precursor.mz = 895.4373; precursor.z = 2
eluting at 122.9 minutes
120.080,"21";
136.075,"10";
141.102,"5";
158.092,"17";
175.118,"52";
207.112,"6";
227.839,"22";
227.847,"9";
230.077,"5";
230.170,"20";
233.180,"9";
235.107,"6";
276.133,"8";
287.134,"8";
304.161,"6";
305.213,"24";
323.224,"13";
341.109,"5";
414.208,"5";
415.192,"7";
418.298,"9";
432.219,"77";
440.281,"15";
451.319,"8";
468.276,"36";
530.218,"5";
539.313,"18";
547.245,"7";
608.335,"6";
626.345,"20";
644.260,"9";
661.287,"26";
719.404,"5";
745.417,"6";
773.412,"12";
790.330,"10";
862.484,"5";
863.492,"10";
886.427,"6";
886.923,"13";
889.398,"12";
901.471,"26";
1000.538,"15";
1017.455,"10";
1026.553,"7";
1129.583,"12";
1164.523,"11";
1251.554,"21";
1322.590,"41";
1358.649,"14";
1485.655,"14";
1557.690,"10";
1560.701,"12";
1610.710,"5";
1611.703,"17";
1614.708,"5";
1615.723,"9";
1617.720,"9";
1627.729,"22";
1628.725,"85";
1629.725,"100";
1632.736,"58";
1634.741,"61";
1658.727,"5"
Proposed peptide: [TMTpro]-YASFQVENDQER, secure
Elemental formula: C71[13C]7H117N19[15N]2O27 | Theoretical neutral mass: 1788.8603 Da | Precursor error: -0.2 ppm | Share of listed intensity explained: 53% | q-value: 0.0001 | Species: Homo sapiens | Precursor neutral mass: 1788.860 Da | Order not shown by the fragments: none
Interpreted peaks: 175.12: y1, 304.16: y2, 432.22: y3, 547.25: y4, 661.29: y5, 790.33: y6, 889.40: y7, 1017.46: y8, 1164.52: y9, 1251.55: y10, 1322.59: y11, 468.28: b1, 539.31: b2, 626.35: b3, 773.41: b4, 901.47: b5, 1000.54: b6, 1129.58: b7, 1358.65: b9, 158.09: y1-17, 287.13: y2-17, 414.21: y3-18, 415.19: y3-17, 530.22: y4-17, 644.26: y5-17, 608.34: b3-18, 440.28: a1, 745.42: a4, 886.43: p-18(2+), 886.92: p-17(2+), 207.11: int SF-28, 230.08: int ND, 235.11: int SF, 276.13: int FQ, 120.08: imm F, 136.08: imm Y, 305.21: tag ion

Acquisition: Sample species: Homo sapiens. Protein digestion was performed with trypsin. Fragment ions were generated by HCD.